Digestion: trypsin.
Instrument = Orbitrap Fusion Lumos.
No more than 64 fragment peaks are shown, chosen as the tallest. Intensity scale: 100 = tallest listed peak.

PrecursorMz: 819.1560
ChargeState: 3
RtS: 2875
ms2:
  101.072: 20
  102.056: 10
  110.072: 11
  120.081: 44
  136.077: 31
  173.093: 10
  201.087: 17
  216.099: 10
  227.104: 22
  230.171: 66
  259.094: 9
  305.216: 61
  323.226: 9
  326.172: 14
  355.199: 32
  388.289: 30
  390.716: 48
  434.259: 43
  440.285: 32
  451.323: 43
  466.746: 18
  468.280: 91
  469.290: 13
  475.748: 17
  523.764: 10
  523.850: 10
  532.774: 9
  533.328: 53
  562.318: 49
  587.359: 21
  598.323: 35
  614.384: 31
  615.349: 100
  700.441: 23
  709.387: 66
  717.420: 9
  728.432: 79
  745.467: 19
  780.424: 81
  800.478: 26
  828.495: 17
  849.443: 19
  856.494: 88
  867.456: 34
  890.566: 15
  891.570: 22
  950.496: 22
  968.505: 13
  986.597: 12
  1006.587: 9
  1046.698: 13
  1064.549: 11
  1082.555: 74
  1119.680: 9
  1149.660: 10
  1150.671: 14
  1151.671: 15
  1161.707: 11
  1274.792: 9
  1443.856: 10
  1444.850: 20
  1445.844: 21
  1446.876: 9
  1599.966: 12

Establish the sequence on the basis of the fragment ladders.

The precursor, m/z 819.1560 with charge state 3+, has neutral mass 2454.446 Da.

y series, reading in from the C-terminus, initial value water plus a proton (19.018):
y1 451.323: +432.305 = K(+304.21)
y2 614.384: +163.061 = Y
y3 1046.698: +432.314 = K(+304.21)
y4 1161.707: +115.009 = D
y5 1274.792: +113.085 = L/I
y(n) 1599.966: +325.174 = residues left unassigned
Delta mass, final y ion to intact peptide (MH+): 855.49 = residues left unassigned

b ladder from the N-terminus, baseline proton = 1.007:
b1 468.280: +467.273 = Y with the terminal +304.21
b2 615.349: +147.069 = F
b3 728.432: +113.083 = L/I
b4 856.494: +128.062 = Q

These singly charged ions give only part of the sequence: [+304.2071]-YFLQ(325.174 Da)LDK[+304.2071]YK[+304.2071]. Mass does not tell L from I, so L stands for either.

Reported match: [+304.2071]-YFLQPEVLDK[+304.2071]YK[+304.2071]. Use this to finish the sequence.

- PEV: calculated 325.164, observed 325.174
The whole peptide comes to 2454.434 Da, against 2454.446 measured.

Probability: 0.99
Fragment annotation:
615.35  b2
468.28  b1
856.49  b4
728.43  b3
305.22  tag ion
120.08  Imm-F
451.32  y1
440.29  a1
614.38  y2
136.08  Imm-Y
800.48  y8(2+)
700.44  a3
587.36  a2
101.07  Imm-Q
828.50  a4
326.17  int(PEV)
1046.70  y3
1599.97  y8
1161.71  y4
523.85  y3(2+)
102.06  Imm-E
1274.79  y5